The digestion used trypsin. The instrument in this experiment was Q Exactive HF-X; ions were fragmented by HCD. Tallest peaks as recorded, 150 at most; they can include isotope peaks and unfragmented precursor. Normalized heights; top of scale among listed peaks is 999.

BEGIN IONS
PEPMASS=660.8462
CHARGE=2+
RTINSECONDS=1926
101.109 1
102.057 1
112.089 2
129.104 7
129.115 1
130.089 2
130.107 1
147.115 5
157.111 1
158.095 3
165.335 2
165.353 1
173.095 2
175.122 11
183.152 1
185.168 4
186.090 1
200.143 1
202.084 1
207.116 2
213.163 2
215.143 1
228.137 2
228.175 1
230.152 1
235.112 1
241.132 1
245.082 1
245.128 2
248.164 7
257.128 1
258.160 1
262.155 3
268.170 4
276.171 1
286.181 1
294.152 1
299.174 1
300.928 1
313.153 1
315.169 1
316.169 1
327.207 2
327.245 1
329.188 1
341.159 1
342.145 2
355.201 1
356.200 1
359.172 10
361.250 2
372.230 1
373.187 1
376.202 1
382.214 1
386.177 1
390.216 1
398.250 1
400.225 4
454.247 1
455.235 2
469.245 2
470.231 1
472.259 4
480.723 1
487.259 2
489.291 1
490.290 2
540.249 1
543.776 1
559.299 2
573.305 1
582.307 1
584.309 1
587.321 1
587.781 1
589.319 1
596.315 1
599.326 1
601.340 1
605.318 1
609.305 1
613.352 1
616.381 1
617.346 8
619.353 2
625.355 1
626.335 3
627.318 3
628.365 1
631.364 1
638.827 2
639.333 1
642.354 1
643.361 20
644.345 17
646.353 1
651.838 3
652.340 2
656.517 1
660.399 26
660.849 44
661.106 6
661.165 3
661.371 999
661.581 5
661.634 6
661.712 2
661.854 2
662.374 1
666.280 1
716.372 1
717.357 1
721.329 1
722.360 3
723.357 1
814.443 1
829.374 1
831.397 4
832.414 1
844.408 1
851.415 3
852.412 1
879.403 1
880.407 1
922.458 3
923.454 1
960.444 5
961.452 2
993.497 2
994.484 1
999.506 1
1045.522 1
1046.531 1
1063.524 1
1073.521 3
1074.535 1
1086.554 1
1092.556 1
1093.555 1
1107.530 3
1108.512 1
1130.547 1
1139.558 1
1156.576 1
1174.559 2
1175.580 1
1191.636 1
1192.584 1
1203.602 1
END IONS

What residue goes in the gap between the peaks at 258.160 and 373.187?
That is a gap of 115.027, so it matches aspartate (D) (residue mass 115.027).

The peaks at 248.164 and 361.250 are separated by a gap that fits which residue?
The spacing comes out at 113.086. That corresponds to leucine or isoleucine (L/I), residue mass 113.084.

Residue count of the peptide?
Number of residues: 11.

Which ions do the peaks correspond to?
y1 +K: 147.115
y2 +T: 248.164
y3 +L: 361.250
y4 +E: 490.290
y5 +D: 605.318
y9: 1063.524
b2 +TR: 258.160
b3 +D: 373.187
b5 +LT: 587.321
b6 +E: 716.372
b7 +D: 831.397
b8 +E: 960.444
b8(2+): 480.723
b9 +L: 1073.521
b10 +T: 1174.559
b10(2+): 587.781
y1-18: 129.104
y1-17: 130.089
y2-18: 230.152
y5-18(2+): 294.152
y6-17(2+): 359.172
y9-18: 1045.522
b2-17: 241.132
b4-17: 469.245
b10-18: 1156.576
prec-18(2+): 651.838
prec(2+): 660.849
immonium K: 101.109
immonium E: 102.057
immonium R-17: 112.089
immonium R: 129.115
y1-18 M+1: 130.107
prec-18(2+) M+1: 652.340
b8 M+1: 961.452
y9-18 M+1: 1046.531

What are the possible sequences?
TRDLTEDELTK (99%)

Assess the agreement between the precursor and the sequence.
Error in ppm: +15.9 (calculated m/z 660.8357).